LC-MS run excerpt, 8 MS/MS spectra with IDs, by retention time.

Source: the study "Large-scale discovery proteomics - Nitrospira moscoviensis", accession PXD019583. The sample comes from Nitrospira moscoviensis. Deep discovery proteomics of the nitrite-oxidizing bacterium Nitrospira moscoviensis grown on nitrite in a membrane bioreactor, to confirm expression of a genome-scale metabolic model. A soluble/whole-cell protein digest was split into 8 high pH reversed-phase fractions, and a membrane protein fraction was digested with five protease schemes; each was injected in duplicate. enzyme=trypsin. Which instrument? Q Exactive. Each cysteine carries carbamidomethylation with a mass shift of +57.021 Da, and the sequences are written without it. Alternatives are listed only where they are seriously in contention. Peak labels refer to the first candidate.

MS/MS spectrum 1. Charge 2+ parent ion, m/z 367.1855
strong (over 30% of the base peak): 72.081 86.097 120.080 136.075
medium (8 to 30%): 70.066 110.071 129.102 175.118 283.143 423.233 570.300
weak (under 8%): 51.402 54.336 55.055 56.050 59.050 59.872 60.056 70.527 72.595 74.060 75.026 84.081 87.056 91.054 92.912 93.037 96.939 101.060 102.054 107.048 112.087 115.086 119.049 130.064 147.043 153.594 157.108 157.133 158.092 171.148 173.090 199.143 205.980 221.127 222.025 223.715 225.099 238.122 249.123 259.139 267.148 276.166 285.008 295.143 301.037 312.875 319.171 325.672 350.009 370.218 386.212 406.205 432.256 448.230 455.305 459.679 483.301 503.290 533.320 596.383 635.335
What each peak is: 175.118 -> y1 +R; 319.171 -> y3 +SG; 432.256 -> y4 +L; 157.108 -> y1-H2O; 158.092 -> y1-NH3; 86.097 -> imm L/I; 112.087 -> imm R-NH3
Best candidate: [Acetyl]-MAGLSGR
Certainty: fairly confident
Also possible: none in contention
Monoisotopic mass: 732.3589 Da
Mass error: -3.3 ppm
Source protein: Cytochrome c-type biogenesis protein H Ig-like domain-containing protein (NITMOv2_1744, A0A0K2GBB5)
Taxon: Nitrospira moscoviensis
Measured neutral mass: 732.356 Da
Probably co-isolated: RGVGLLAIGSR [z=3] - 370.218 -> b4; 483.301 -> b5; 503.290 -> y5; 596.383 -> b6

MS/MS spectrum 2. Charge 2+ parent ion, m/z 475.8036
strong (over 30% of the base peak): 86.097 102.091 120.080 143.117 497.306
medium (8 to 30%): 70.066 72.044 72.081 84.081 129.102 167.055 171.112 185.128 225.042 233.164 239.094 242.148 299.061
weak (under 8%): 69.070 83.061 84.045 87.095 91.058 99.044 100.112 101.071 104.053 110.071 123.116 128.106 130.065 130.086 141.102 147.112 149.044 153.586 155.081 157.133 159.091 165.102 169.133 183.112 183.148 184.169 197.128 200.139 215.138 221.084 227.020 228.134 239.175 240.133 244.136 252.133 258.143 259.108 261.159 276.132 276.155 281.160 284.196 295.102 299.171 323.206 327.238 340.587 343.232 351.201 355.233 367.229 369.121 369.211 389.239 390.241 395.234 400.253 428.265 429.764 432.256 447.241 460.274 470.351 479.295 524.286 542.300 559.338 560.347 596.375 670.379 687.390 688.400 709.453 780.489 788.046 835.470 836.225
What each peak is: 147.112 -> y1 +K; 343.232 -> y3 +PV; 400.253 -> y4 +G; 497.306 -> y5 +P; 596.375 -> y6 +V; 709.453 -> y7 +L; 780.489 -> y8 +A; 171.112 -> b2 +GL; 242.148 -> b3 +A; 355.233 -> b4 +L; 129.102 -> y1-H2O; 130.086 -> y1-NH3; 143.117 -> a2; 327.238 -> a4; 155.081 -> int. PG; 157.133 -> int. LA-CO; 169.133 -> int. VP-CO; 185.128 -> int. LA; 197.128 -> int. VP; 252.133 -> int. PGP; 284.196 -> int. ALV; 351.201 -> int. VPGP; 70.066 -> imm P; 72.081 -> imm V; 84.081 -> imm K-NH3; 86.097 -> imm L/I
Best candidate: GLALVPGPVK
Certainty: confident
Also possible: none in contention
Monoisotopic mass: 949.5961 Da
Mass error: -3.6 ppm
Source protein: Gamma-glutamyl phosphate reductase (proA, A0A0K2GAX5)
Taxon: Nitrospira moscoviensis
Measured neutral mass: 949.593 Da

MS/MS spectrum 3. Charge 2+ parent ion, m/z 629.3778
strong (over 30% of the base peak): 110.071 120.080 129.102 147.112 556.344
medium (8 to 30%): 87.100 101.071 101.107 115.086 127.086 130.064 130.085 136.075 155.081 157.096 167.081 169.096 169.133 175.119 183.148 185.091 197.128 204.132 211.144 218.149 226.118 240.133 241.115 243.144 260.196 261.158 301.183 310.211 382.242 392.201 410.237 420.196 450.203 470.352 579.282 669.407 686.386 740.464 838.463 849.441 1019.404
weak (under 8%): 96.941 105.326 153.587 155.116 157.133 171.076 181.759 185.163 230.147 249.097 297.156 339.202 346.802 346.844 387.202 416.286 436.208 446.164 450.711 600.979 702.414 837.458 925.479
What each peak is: 147.112 -> y1 +K; 218.149 -> y2 +A; 556.344 -> y6; 740.464 -> y8 +AL; 702.414 -> b6; 129.102 -> y1-H2O; 130.085 -> y1-NH3; 240.133 -> b2-H2O; 241.115 -> b2-NH3; 387.202 -> b3-H2O; 101.107 -> a1; 230.147 -> a2; 226.118 -> int. PAG; 339.202 -> int. LPAG; 410.237 -> int. PAGIA; 120.080 -> imm F
Best candidate: KEFLALPAGIAK
Certainty: fairly confident
Also possible: none in contention
Monoisotopic mass: 1256.7493 Da
Mass error: -6.5 ppm
Source protein: Plasmid stabilization system protein (NITMOv2_1736, A0A0K2GB09)
Taxon: Nitrospira moscoviensis
Measured neutral mass: 1256.741 Da

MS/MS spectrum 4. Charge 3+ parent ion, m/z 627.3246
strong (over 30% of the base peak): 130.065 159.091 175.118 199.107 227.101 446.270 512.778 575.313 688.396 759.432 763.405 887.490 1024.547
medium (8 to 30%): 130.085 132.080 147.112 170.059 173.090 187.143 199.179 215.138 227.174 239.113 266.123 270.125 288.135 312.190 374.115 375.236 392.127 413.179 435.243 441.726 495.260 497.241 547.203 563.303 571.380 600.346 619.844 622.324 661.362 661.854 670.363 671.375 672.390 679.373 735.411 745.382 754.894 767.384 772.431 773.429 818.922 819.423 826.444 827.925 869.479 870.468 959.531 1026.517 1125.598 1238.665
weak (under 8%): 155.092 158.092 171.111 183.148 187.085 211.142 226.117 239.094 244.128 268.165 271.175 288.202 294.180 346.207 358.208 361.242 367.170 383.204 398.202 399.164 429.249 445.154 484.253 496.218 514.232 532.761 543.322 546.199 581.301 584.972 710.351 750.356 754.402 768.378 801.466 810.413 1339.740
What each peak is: 175.118 -> y1 +R; 288.202 -> y2 +L; 375.236 -> y3 +S; 446.270 -> y4 +A; 575.313 -> y5 +E; 688.396 -> y6 +I; 759.432 -> y7 +A; 887.490 -> y8 +Q; 1024.547 -> y9 +H; 512.778 -> y9²⁺; 1125.598 -> y10 +T; 563.303 -> y10²⁺; 619.844 -> y11²⁺ +L; 670.363 -> y12²⁺ +T; 763.405 -> y13²⁺ +W; 827.925 -> y14²⁺ +E; 226.117 -> b3 +GAP; 497.241 -> b9²⁺; 158.092 -> y1-NH3; 271.175 -> y2-NH3; 358.208 -> y3-NH3; 671.375 -> y6-NH3; 869.479 -> y8-H2O; 870.468 -> y8-NH3; 435.243 -> y8-H2O²⁺; 661.362 -> y12-H2O²⁺; 661.854 -> y12-NH3²⁺; 754.402 -> y13-H2O²⁺; 754.894 -> y13-NH3²⁺; 818.922 -> y14-H2O²⁺; 187.143 -> int. TL-CO; 199.107 -> int. PE-CO; 215.138 -> int. TL; 227.101 -> int. PE; 239.113 -> int. TH; 266.123 -> int. HQ; 270.125 -> int. WT-H2O; 288.135 -> int. WT; 367.170 -> int. THQ; 413.179 -> int. PEW; 159.091 -> imm W; 819.423 -> y14-H2O²⁺ 13C
Best candidate: GAPEWTLTHQAIEASLR
Certainty: confident
Also possible: none in contention
Monoisotopic mass: 1878.9588 Da
Mass error: -3.6 ppm
Source protein: Gamma-glutamyl phosphate reductase (proA, A0A0K2GAX5)
Taxon: Nitrospira moscoviensis
Measured neutral mass: 1878.952 Da
Probably co-isolated: LGVHQSLWGTTEPLTLK [z=3] - 147.112 -> y1; 171.111 -> b2; 361.242 -> y3; 571.380 -> y5; 622.324 -> b6; 735.411 -> b7; 801.466 -> y7; 959.531 -> y9

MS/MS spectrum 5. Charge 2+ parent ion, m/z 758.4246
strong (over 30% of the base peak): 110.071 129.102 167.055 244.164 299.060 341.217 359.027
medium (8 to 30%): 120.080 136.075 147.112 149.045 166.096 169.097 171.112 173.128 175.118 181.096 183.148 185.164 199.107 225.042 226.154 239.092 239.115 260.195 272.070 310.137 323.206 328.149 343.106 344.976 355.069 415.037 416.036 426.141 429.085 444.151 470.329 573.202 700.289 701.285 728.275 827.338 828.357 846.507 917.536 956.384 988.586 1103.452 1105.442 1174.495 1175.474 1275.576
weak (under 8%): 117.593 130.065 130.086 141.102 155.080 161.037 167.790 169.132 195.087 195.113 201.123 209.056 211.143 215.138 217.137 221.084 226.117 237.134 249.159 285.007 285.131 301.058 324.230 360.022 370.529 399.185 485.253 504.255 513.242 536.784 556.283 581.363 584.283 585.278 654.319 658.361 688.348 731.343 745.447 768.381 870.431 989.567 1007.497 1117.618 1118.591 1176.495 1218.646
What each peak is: 147.112 -> y1 +K; 260.195 -> y2 +L; 470.329 -> y4 +PI; 745.447 -> y6 +FQ; 846.507 -> y7 +T; 917.536 -> y8 +A; 988.586 -> y9 +A; 1117.618 -> y10 +E; 1218.646 -> y11 +T; 658.361 -> y12²⁺ +P; 201.123 -> b2 +SL; 129.102 -> y1-H2O; 130.086 -> y1-NH3; 581.363 -> y5-NH3; 173.128 -> a2; 120.080 -> imm F
Best candidate: SLPTEAATFQPILK
Certainty: fairly confident
Also possible: none in contention
Monoisotopic mass: 1514.8344 Da
Mass error: +0.1 ppm
Source protein: Putative Glycosyl transferase, family 39 (NITMOv2_4436, A0A0K2GIN5)
Taxon: Nitrospira moscoviensis
Measured neutral mass: 1514.835 Da

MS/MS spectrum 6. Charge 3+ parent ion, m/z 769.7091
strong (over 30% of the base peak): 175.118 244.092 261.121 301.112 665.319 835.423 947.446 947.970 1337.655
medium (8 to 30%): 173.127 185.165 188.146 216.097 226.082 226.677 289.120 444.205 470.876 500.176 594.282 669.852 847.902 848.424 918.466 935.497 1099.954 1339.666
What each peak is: 175.118 -> y1 +R; 594.282 -> y6; 665.319 -> y7 +A; 835.423 -> y9 +GL; 244.092 -> b2 +NE; 301.112 -> b3 +G; 226.082 -> b2-H2O; 848.424 -> b16-H2O²⁺; 216.097 -> a2; 444.205 -> int. SINE
Best candidate: NEGISINELCDKVGLASSSASR
Certainty: fairly confident
Also possible: none in contention
Monoisotopic mass: 2306.1172 Da
Mass error: -5.1 ppm
Source protein: Putative transcriptional regulator, MarR family (NITMOv2_2255, A0A0K2GCI3)
Taxon: Nitrospira moscoviensis
Measured neutral mass: 2306.105 Da

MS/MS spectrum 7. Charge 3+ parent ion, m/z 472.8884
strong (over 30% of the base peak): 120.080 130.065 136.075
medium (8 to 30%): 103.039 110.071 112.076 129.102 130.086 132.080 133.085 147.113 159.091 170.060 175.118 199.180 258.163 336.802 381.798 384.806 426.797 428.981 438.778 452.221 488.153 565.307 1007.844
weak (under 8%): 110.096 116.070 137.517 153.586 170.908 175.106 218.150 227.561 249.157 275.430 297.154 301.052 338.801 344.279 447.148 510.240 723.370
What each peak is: 175.118 -> y1 +R; 452.221 -> y3 +NY; 565.307 -> y4 +I; 723.370 -> y6 +SA; 120.080 -> imm F; 136.075 -> imm Y; 159.091 -> imm W
Best candidate: WDASSFSAINYR
Certainty: fairly confident
Also possible: none in contention
Monoisotopic mass: 1415.6470 Da
Mass error: -2.5 ppm
Source protein: Putative Vitamin B12 transporter BtuB (NITMOv2_1830, A0A0K2GBC1)
Taxon: Nitrospira moscoviensis
Measured neutral mass: 1415.643 Da

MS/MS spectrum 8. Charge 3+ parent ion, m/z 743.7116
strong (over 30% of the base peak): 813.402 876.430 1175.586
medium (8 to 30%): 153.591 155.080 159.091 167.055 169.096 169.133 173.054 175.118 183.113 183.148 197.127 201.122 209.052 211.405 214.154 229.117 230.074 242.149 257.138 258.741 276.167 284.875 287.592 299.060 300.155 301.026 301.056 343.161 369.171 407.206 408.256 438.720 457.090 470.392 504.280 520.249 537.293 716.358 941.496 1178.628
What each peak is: 175.118 -> y1 +R; 276.167 -> y2 +T; 504.280 -> y4 +VE; 716.358 -> y6 +PD; 813.402 -> y7 +P; 407.206 -> y7²⁺; 520.249 -> b4; 876.430 -> b7 +WGL; 438.720 -> b7²⁺; 1175.586 -> b10 +IAD; 201.122 -> int. DL-CO; 214.154 -> int. LQ-CO; 229.117 -> int. DL; 242.149 -> int. LQ; 300.155 -> int. IAD; 159.091 -> imm W
Best candidate: SRFEWGLIADLQPPDVETR
Certainty: fairly confident
Also possible: none in contention
Monoisotopic mass: 2228.1226 Da
Mass error: -4.3 ppm
Source protein: Chromosomal replication initiator protein DnaA (dnaA, A0A0K2G696)
Taxon: Nitrospira moscoviensis
Measured neutral mass: 2228.113 Da